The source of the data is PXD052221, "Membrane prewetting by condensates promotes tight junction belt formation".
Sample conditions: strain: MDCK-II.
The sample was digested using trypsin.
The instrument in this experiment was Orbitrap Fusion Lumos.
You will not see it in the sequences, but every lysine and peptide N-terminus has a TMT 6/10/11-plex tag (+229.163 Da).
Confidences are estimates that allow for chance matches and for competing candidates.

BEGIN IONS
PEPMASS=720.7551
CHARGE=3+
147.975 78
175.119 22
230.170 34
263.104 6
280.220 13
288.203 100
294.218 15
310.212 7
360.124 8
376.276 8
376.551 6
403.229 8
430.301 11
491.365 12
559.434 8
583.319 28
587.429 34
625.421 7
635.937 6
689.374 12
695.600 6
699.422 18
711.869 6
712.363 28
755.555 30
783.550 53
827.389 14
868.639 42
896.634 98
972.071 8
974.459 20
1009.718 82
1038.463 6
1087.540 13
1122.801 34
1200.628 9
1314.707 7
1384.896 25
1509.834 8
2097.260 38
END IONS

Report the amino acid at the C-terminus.
Arginine, symbol R.

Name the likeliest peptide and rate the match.
- KPVIIIFDEPM[Oxidation]DIR [near certain, 99%]

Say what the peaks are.
175.119 y1; 288.203 y2; 403.229 y3; 1038.463 y8; 587.429 b1; 294.218 b1 2+; 783.550 b3; 896.634 b4; 1009.718 b5; 1122.801 b6; 1384.896 b8; 583.319 y5-CH4SO; 712.363 y6-CH4SO; 827.389 y7-CH4SO; 974.459 y8-CH4SO; 1087.540 y9-CH4SO; 1200.628 y10-CH4SO; 1509.834 y13-CH4SO; 559.434 a1; 755.555 a3; 868.639 a4; 699.422 p-CH4SO 3+; 263.104 internal FD; 310.212 internal PVI; 360.124 internal PM[Oxidation]D; 230.170 cleaved tag

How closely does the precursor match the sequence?
The error is +0.2 ppm, given a calculated m/z of 720.7549.